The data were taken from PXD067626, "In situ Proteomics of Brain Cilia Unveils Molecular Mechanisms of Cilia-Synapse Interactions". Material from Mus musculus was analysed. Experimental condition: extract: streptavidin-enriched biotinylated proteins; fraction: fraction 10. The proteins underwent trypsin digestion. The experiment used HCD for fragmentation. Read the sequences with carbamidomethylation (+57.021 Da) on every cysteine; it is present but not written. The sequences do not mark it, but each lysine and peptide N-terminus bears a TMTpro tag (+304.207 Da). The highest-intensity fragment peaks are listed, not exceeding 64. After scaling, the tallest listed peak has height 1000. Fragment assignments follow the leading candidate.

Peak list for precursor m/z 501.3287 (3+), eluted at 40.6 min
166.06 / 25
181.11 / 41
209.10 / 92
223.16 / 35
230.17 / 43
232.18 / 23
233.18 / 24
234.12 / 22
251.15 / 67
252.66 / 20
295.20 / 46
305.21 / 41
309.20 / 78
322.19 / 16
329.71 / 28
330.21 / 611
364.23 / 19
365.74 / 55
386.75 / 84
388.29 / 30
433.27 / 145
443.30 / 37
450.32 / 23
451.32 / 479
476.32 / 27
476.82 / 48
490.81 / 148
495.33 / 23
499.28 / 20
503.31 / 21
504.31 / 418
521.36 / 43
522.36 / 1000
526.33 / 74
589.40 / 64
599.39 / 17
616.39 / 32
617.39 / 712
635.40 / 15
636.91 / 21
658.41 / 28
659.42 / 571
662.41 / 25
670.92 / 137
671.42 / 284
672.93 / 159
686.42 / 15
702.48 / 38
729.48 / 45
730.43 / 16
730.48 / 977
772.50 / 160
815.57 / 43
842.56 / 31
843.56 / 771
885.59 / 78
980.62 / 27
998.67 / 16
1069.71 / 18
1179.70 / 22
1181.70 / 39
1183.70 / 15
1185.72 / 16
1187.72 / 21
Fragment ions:
181.11  internal-HA-CO
209.10  internal-HA
223.16  internal-LH-CO
251.15  internal-LH
305.21  tag ion
322.19  internal-LHA
330.21  y3++
364.23  internal-LLH
386.75  y4++
433.27  b1
443.30  y5++
451.32  y1
476.32  a2
490.81  b6++
495.33  p-H2O+++
504.31  b2
522.36  y2
526.33  b7++
589.40  a3
599.39  b3-H2O
617.39  b3
659.42  y3
702.48  a4
730.48  b4
772.50  y4
815.57  a5
843.56  b5
885.59  y5
980.62  b6
998.67  y6
1069.71  y7
Likeliest peptide: QAILLHAK - confident, 99%
Modified residues: only the fixed ones | Elemental formula: C57[13C]14H122N14[15N]4O16 | Theoretical neutral mass: 1500.9637 Da | Precursor error: +0.4 ppm | Bonds covered: 7 of 7 | From protein: Dephospho-CoA kinase domain-containing protein (Dcakd, Q8BHC4) | Precursor neutral mass: 1500.964 Da